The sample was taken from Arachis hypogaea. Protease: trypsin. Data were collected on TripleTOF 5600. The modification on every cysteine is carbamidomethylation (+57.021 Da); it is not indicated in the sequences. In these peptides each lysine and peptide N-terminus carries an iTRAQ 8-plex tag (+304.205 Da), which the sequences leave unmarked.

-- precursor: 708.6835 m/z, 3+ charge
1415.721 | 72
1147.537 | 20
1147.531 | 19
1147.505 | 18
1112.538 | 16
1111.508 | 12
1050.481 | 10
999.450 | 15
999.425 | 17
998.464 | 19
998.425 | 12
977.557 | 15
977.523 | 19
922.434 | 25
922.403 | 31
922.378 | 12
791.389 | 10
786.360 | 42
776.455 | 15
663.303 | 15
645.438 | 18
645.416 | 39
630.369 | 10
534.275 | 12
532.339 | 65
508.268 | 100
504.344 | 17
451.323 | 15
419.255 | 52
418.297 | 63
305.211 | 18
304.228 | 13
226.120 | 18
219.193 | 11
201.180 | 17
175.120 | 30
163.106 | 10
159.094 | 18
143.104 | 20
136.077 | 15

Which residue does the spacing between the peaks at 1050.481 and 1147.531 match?
Observed difference: 97.050. Matching residue: proline (P). Residue mass: 97.053.

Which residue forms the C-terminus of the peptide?
Residue: arginine (R).

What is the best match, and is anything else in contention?
NLIMSNPQMQELMDR
Reliability: 99%

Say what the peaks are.
175.120,y1+
534.275,y4+
663.303,y5+
922.403,y7+
1050.481,y8+
1147.531,y9+
419.255,b1+
532.339,b2+
645.416,b3+
776.455,b4+
977.523,b6+
504.344,a2+
305.211,intact tag

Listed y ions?
y1, y4, y5, y7, y8 and y9.

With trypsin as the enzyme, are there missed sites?
Missed sites: 0.